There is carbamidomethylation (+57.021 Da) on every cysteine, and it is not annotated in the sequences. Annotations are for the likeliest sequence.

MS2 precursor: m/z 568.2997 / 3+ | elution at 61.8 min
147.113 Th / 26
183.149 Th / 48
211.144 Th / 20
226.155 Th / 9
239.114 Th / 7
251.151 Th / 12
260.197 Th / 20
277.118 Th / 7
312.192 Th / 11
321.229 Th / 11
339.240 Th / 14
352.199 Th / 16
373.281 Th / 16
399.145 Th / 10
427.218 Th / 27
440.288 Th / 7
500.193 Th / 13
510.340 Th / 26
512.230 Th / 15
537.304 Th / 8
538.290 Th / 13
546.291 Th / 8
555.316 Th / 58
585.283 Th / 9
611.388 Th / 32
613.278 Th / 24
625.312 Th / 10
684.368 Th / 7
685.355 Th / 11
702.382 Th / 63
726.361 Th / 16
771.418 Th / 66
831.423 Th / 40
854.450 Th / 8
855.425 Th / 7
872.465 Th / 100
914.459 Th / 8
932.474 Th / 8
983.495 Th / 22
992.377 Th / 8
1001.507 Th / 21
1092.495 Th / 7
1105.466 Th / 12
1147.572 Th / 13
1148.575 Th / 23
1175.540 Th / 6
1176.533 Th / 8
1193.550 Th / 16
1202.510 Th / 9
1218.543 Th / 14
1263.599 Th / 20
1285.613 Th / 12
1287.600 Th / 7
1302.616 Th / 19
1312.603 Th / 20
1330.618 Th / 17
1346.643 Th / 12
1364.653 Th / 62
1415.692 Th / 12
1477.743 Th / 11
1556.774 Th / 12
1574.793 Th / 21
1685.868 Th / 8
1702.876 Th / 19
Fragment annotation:
| m/z | ion |
|---|---|
| 147.113 | y1 |
| 260.197 | y2 |
| 373.281 | y3 |
| 510.340 | y4 |
| 611.388 | y5 |
| 771.418 | y6 |
| 872.465 | y7 |
| 1001.507 | y8 |
| 1148.575 | y9 |
| 1263.599 | y10 |
| 1364.653 | y11 |
| 1477.743 | y12 |
| 1574.793 | y13 |
| 226.155 | b2 |
| 339.240 | b3 |
| 440.288 | b4 |
| 555.316 | b5 |
| 702.382 | b6 |
| 831.423 | b7 |
| 932.474 | b8 |
| 1092.495 | b9 |
| 1193.550 | b10 |
| 1330.618 | b11 |
| 1556.774 | b13 |
| 854.450 | y7-18 |
| 983.495 | y8-18 |
| 1346.643 | y11-18 |
| 321.229 | b3-18 |
| 537.304 | b5-18 |
| 538.290 | b5-17 |
| 684.368 | b6-18 |
| 685.355 | b6-17 |
| 914.459 | b8-18 |
| 1175.540 | b10-18 |
| 1176.533 | b10-17 |
| 1312.603 | b11-18 |
| 1302.616 | a11 |
| 1702.876 | precursor |
| 183.149 | PI-28 internal |
| 211.144 | PI internal |
| 239.114 | TH internal |
| 251.151 | HL internal |
| 277.118 | FE internal |
| 312.192 | PIT internal |
| 352.199 | THL internal |
| 399.145 | CTH internal |
| 427.218 | PITD internal |
| 500.193 | TCTH internal |
| 512.230 | CTHL internal |
Top hit: KPITDFETCTHLLK - high
Mods: only the fixed ones
Calculated mass: 1701.8760 Da
Precursor error: +0.7 ppm
Bond coverage: 13 of 13

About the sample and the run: Experimental condition: organism: Cuerna striata; material: spermatostyles (pooled from several males); extract: SDS-PAGE gel slice, in-gel tryptic digest; fraction: gel slice 3. The digesting enzyme was trypsin. Instrument | Orbitrap Fusion Lumos.